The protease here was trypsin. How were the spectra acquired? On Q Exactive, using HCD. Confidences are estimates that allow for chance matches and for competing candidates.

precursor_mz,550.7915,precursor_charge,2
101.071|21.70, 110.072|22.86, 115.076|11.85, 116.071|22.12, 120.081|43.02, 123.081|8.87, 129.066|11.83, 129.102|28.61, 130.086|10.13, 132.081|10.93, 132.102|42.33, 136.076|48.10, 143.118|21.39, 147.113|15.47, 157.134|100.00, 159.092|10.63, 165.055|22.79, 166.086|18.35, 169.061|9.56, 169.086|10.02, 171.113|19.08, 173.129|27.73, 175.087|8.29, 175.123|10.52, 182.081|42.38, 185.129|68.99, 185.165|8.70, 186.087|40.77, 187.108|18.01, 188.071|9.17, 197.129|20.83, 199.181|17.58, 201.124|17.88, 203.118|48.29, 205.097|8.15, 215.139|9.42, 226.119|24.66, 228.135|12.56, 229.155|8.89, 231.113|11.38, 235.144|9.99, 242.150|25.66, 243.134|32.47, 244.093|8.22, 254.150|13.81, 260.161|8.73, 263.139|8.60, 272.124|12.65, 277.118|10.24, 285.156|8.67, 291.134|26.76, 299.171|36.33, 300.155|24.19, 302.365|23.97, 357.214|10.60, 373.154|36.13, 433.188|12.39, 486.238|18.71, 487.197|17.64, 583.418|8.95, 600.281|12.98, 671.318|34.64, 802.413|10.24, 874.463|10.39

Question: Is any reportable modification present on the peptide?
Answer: Yes, the peptide has oxidation on M6.

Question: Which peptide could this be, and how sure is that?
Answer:
#1 AINPQM[Oxidation]IGQL [0.99]

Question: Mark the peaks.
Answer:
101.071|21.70 imm(Q), 110.072|22.86 n/a, 115.076|11.85 n/a, 116.071|22.12 n/a, 120.081|43.02 n/a, 123.081|8.87 n/a, 129.066|11.83 n/a, 129.102|28.61 n/a, 130.086|10.13 n/a, 132.081|10.93 n/a, 132.102|42.33 y1, 136.076|48.10 n/a, 143.118|21.39 n/a, 147.113|15.47 n/a, 157.134|100.00 a2, 159.092|10.63 n/a, 165.055|22.79 n/a, 166.086|18.35 n/a, 169.061|9.56 n/a, 169.086|10.02 n/a, 171.113|19.08 n/a, 173.129|27.73 n/a, 175.087|8.29 n/a, 175.123|10.52 n/a, 182.081|42.38 n/a, 185.129|68.99 b2, 185.165|8.70 n/a, 186.087|40.77 n/a, 187.108|18.01 n/a, 188.071|9.17 n/a, 197.129|20.83 n/a, 199.181|17.58 n/a, 201.124|17.88 n/a, 203.118|48.29 n/a, 205.097|8.15 n/a, 215.139|9.42 n/a, 226.119|24.66 n/a, 228.135|12.56 n/a, 229.155|8.89 n/a, 231.113|11.38 n/a, 235.144|9.99 n/a, 242.150|25.66 y2-H2O, 243.134|32.47 y2-NH3, 244.093|8.22 n/a, 254.150|13.81 n/a, 260.161|8.73 y2, 263.139|8.60 n/a, 272.124|12.65 n/a, 277.118|10.24 n/a, 285.156|8.67 n/a, 291.134|26.76 n/a, 299.171|36.33 b3, 300.155|24.19 y3-NH3, 302.365|23.97 n/a, 357.214|10.60 n/a, 373.154|36.13 int(PQM[Oxidation]), 433.188|12.39 n/a, 486.238|18.71 int(PQM[Oxidation]I), 487.197|17.64 int(NPQM[Oxidation]), 583.418|8.95 n/a, 600.281|12.98 n/a, 671.318|34.64 b6, 802.413|10.24 y7, 874.463|10.39 n/a

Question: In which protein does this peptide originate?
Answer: Outer membrane beta-barrel protein (JBK99_11505, A0A2S8CER9), residues 98 to 107 (other genes whose proteins hold it: 1).

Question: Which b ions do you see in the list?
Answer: b2, b3 and b6.